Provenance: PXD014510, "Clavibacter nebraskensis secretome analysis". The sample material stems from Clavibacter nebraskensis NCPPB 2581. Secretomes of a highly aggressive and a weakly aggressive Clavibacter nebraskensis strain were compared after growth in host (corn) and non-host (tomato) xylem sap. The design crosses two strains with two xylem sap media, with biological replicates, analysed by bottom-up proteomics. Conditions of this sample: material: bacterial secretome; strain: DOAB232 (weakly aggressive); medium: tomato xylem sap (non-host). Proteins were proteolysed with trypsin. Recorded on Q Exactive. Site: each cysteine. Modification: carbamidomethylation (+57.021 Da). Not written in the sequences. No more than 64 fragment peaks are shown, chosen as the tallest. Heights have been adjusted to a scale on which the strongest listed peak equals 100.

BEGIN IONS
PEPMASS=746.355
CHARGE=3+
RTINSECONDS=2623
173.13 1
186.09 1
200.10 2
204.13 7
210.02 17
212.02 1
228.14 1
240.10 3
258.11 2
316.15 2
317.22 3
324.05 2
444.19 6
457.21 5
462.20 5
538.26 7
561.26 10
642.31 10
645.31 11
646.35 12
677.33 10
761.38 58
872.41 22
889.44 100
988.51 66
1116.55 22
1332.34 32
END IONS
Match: AAGFDVTMAQEQVQDNSQIGK (firm)
Intensity explained: 77%
Bonds covered: 10 of 20
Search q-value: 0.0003
Source protein: Penicillin-binding protein (pbpD, A0AAI8ZH31)
Residues: 802-822
Protein's organism: Clavibacter nebraskensis
Precursor neutral mass: 2236.043 Da
Residues the ladder does not order: A1-G3, F4-D5, T7-E11, N16-Q18, G20-K21
Peak labels:
- y8, 889.44
- y9, 988.51
- y7, 761.38
- y8-NH3, 872.41
- y10, 1116.55
- y6, 646.35
- b6, 561.26
- y2, 204.13
- b5-H2O, 444.19
- b5, 462.20
- AQEQ internal, 457.21
- y3, 317.22
- QE-H2O internal, 240.10
- QE internal, 258.11
- b3, 200.10
- QV internal, 228.14